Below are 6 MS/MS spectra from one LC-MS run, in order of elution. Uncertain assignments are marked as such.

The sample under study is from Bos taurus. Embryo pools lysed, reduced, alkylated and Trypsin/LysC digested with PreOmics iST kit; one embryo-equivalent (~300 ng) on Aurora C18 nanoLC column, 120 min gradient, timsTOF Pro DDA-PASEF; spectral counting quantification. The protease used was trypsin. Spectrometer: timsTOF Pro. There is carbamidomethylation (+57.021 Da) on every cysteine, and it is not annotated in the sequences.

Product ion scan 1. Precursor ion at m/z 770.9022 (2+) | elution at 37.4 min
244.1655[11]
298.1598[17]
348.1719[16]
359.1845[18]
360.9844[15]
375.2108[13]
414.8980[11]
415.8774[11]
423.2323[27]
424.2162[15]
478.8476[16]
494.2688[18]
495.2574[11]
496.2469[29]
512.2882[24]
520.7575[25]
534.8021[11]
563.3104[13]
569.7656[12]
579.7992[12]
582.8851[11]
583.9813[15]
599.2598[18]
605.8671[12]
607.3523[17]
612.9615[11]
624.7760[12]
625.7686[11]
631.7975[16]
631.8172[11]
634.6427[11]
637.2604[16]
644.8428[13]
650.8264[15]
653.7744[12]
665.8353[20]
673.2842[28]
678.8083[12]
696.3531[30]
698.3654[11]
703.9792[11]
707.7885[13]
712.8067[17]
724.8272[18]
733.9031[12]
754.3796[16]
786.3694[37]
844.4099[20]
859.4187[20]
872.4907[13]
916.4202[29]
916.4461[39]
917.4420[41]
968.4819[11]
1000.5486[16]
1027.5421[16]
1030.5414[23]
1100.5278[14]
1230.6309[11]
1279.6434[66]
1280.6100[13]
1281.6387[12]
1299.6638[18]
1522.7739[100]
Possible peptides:
1) QLAQALGYTVHDPK, probability 0.90
Mods: none | Species: Bos taurus | Observed mass: 1539.790 Da
Peak labels: 244.1655 y2+, 359.1845 y3+, 423.2323 b4-H2O+, 424.2162 b4-NH3+, 494.2688 b5-H2O+, 495.2574 b5-NH3+, 496.2469 y4+, 512.2882 b5+, 607.3523 b6-H2O+, 696.3531 y6+, 698.3654 y13-NH3++, 859.4187 y7+, 916.4461 y8+, 917.4420 y8+ M+1, 1027.5421 b10-H2O+, 1279.6434 b12-H2O+, 1280.6100 b12-NH3+, 1281.6387 y12-H2O+, 1299.6638 y12+

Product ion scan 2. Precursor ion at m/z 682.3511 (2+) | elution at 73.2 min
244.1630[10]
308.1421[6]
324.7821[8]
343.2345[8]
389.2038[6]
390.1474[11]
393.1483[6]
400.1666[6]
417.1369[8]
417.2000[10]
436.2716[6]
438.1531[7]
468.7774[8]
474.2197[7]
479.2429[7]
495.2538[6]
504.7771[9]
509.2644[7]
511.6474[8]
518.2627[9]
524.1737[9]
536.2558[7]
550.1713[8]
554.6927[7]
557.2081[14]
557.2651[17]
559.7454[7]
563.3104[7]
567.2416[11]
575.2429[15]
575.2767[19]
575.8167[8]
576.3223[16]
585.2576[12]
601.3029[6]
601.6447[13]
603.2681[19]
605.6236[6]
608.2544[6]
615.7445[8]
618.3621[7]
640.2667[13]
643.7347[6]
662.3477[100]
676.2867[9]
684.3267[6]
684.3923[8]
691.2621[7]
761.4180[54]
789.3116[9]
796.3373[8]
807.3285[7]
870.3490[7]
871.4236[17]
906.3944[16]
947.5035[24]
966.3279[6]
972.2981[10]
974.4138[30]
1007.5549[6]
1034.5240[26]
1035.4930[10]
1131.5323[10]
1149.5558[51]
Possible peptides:
1) TIDSWVSTMVPK, probability 0.90
Mods: none | Observed mass: 1362.688 Da
Peak labels: 244.1630 y2+, 343.2345 y3+, 417.2000 b4+, 509.2644 y9-NH3++, 575.2767 y10++, 585.2576 b5-H2O+, 603.2681 b5+, 662.3477 y6+, 684.3267 b6-H2O+, 761.4180 y7+, 947.5035 y8+, 1034.5240 y9+, 1131.5323 y10-H2O+, 1149.5558 y10+

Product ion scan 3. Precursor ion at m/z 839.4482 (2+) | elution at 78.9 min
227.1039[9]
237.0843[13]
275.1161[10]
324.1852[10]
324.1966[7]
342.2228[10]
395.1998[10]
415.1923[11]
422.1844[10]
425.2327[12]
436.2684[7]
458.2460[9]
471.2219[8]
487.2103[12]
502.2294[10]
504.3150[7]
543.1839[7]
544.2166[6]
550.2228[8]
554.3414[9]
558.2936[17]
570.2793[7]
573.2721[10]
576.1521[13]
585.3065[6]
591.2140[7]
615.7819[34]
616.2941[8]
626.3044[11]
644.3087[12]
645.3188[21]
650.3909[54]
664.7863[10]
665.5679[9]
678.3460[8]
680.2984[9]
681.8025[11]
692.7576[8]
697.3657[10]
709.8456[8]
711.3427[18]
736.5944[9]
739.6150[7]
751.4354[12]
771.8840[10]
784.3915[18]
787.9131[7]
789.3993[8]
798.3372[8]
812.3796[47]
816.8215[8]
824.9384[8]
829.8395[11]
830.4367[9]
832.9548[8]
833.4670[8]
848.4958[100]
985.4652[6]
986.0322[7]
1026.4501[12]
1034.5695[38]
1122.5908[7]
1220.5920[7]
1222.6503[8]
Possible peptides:
1) NILDTSWPTPPPALR, probability 0.90
Mods: none | Species: Bos taurus | Observed mass: 1676.882 Da
Peak labels: 324.1852 b3-NH3+, 626.3044 b6-H2O+, 644.3087 b6+, 650.3909 y6+, 751.4354 y7+, 812.3796 b7-H2O+, 830.4367 precursor-H2O++, 848.4958 y8+, 1034.5695 y9+, 1222.6503 y11+

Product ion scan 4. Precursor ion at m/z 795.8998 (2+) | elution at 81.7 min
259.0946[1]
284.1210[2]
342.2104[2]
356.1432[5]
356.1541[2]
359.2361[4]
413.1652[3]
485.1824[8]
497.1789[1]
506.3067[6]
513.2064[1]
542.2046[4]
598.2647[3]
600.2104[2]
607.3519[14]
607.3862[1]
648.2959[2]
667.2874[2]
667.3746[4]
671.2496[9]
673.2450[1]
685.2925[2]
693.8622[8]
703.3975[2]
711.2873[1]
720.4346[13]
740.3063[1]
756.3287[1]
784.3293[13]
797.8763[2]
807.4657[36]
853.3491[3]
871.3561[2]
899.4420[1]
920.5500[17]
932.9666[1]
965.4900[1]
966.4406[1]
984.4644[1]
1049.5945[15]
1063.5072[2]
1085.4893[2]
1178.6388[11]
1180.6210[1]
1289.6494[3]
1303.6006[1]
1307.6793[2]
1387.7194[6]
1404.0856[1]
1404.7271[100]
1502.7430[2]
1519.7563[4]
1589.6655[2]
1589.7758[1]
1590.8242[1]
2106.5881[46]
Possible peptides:
1) ADPEEELSLTFALR, probability 0.99
Mods: none | Species: Bos taurus | Observed mass: 1589.785 Da
Peak labels: 284.1210 b3+, 342.2104 y3-NH3+, 356.1432 int(PEE), 359.2361 y3+, 413.1652 b4+, 485.1824 int(PEEE), 506.3067 y4+, 542.2046 b5+, 598.2647 int(PEEEL), 607.3519 y5+, 671.2496 b6+, 693.8622 y12-H2O++, 703.3975 y6-NH3+, 720.4346 y6+, 784.3293 b7+, 807.4657 y7+, 853.3491 b8-H2O+, 871.3561 b8+, 920.5500 y8+, 966.4406 b9-H2O+, 984.4644 b9+, 1049.5945 y9+, 1085.4893 b10+, 1178.6388 y10+, 1289.6494 y11-H2O+, 1303.6006 b12+, 1307.6793 y11+, 1387.7194 y12-NH3+, 1404.7271 y12+, 1502.7430 y13-NH3+, 1519.7563 y13+

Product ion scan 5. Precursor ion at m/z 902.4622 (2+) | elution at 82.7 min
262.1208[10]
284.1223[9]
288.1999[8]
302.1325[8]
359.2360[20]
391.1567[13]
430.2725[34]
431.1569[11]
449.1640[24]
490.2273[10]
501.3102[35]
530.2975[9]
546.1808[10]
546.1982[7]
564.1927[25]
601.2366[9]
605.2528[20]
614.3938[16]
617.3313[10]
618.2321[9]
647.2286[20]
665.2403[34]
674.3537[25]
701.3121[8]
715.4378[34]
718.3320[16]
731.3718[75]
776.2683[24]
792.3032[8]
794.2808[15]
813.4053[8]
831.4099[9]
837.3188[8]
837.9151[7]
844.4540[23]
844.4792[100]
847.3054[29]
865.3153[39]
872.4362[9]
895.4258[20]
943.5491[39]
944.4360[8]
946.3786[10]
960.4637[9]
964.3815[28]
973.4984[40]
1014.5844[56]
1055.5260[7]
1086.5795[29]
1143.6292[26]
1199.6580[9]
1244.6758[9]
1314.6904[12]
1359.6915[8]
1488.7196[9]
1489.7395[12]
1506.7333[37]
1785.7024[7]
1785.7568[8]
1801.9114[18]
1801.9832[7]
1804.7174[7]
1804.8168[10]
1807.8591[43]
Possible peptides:
1) NFEVDLLEIGGSQNLR, probability 0.99
Mods: none | Species: Bos taurus | Observed mass: 1802.910 Da
Peak labels: 262.1208 b2+, 288.1999 y2+, 391.1567 b3+, 490.2273 b4+, 530.2975 y4+, 605.2528 b5+, 617.3313 y5+, 674.3537 y6+, 701.3121 b6-NH3+, 718.3320 b6+, 731.3718 y7+, 813.4053 b7-H2O+, 831.4099 b7+, 844.4540 y8+, 960.4637 b8+, 973.4984 y9+, 1055.5260 b9-H2O+, 1086.5795 y10+, 1199.6580 y11+, 1314.6904 y12+

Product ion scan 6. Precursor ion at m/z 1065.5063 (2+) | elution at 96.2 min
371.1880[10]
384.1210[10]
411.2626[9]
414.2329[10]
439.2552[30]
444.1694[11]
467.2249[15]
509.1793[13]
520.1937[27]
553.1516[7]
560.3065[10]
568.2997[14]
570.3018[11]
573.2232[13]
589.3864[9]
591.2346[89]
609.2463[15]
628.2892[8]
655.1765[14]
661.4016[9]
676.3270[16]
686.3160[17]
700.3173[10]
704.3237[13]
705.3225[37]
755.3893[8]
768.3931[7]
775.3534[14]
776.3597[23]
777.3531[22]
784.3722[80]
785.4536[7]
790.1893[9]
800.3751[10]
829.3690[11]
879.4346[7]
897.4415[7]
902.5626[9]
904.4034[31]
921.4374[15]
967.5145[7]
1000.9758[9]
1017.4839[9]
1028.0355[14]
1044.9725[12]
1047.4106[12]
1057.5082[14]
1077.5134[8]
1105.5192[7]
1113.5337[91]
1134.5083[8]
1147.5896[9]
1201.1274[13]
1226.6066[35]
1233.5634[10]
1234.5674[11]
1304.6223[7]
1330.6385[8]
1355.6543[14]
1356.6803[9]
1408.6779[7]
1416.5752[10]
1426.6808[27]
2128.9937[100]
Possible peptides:
1) TPLGDGGVSLDTGPTGWQESR, probability 0.60
Observed mass: 2128.998 Da
Peak labels: 705.3225 y5+, 784.3722 b9+, 879.4346 b10-H2O+, 1017.4839 y9+, 1113.5337 b12+, 1233.5634 y11+, 1234.5674 y11+ M+1